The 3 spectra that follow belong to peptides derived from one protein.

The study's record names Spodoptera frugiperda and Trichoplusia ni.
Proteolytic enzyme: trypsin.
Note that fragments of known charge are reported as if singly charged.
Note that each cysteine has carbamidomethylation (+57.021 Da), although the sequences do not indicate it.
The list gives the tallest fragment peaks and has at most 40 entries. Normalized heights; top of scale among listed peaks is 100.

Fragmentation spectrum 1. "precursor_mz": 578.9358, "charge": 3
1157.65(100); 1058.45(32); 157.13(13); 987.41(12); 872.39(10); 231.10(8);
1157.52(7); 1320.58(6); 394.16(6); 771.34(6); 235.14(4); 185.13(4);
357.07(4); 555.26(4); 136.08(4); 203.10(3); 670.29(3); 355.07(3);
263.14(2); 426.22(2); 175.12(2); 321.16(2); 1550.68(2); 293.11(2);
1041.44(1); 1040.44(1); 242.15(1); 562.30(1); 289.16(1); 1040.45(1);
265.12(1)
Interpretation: AITEYVADTTDEHNR
Certainty: high, 99%
Alternative assignments: -
Annotation: {"175.12": "y1", "289.16": "y2", "426.22": "y3", "555.26": "y4", "670.29": "y5", "771.34": "y6", "872.39": "y7", "987.41": "y8", "1058.45": "y9", "1157.52": "y10", "1320.58": "y11", "1550.68": "y13", "185.13": "b2", "1040.44": "y9-H2O", "157.13": "a2", "203.10": "internal TT", "231.10": "internal TE", "235.14": "internal YV-CO", "263.14": "internal YV", "265.12": "internal EY-CO", "293.11": "internal EY", "394.16": "internal TEY", "136.08": "immonium Y", "1041.44": "y9-H2O 13C"}

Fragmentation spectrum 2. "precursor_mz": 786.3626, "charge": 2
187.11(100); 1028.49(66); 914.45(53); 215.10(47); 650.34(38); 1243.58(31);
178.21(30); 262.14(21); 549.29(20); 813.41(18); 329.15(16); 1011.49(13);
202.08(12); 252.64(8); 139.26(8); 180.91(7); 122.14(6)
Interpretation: DVNSQNTYTSTVDK
Certainty: high, 99%
Alternative assignments: -
Annotation: {"262.14": "y2", "549.29": "y5", "650.34": "y6", "813.41": "y7", "914.45": "y8", "1028.49": "y9", "1243.58": "y11", "215.10": "b2", "329.15": "b3", "187.11": "a2", "202.08": "internal NS"}

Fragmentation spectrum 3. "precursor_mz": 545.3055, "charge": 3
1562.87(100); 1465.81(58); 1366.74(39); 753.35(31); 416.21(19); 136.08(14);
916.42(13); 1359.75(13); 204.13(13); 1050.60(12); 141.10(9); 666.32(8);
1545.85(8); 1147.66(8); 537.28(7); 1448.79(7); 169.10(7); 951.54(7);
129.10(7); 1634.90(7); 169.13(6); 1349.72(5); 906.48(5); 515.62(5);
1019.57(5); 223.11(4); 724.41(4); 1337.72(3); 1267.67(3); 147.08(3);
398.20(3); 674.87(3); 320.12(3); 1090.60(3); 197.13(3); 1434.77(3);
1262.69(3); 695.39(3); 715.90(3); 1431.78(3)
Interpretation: APVVRPQDNLKPDGK
Certainty: high, 99%
Alternative assignments: -
Annotation: {"204.13": "y2", "416.21": "y4", "1267.67": "y11", "1366.74": "y12", "1465.81": "y13", "1562.87": "y14", "169.10": "b2", "1090.60": "b10", "129.10": "y1-H2O", "398.20": "y4-H2O", "1349.72": "y12-NH3", "674.87": "y12-H2O 2+", "1448.79": "y13-NH3", "724.41": "y13-H2O 2+", "1545.85": "y14-NH3", "141.10": "a2", "169.13": "internal PV-CO", "197.13": "internal PV"}

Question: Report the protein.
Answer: Titin isoform X1 (LOC113495447, A0A7E5VNR1, Trichoplusia ni).